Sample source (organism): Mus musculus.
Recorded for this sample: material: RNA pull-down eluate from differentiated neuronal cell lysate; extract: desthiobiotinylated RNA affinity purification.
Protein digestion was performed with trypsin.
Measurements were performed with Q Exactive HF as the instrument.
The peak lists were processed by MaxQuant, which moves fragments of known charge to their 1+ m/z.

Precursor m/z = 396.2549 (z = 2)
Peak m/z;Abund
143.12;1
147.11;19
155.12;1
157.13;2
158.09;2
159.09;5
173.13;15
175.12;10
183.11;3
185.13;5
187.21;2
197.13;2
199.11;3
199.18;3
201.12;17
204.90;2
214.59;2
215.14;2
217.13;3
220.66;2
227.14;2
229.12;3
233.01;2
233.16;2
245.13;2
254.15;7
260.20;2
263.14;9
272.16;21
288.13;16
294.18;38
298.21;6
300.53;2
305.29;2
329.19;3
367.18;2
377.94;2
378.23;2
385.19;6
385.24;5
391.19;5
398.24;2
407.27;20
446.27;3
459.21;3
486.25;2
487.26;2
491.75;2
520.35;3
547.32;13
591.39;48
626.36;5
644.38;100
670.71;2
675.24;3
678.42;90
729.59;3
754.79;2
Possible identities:
1. LSALLFK (prob. 0.90)
2. LSAILFK (prob. 0.10)
Leucine and isoleucine cannot be told apart here.
Calculated mass: 790.4953 Da
Share of listed intensity explained: 55%
Bonds covered: 6 of 6
Precursor neutral mass: 790.495 Da
Order not shown by the fragments: none
Ions assigned for the leading candidate: y1 (147.11), y2 (294.18), y3 (407.27), y4 (520.35), y5 (591.39), y6 (678.42), b2 (201.12), b3 (272.16), b4 (385.24), b2-H2O (183.11), b3-H2O (254.15), a2 (173.13), int(AL-CO) (157.13), int(AL) (185.13), int(ALL) (298.21)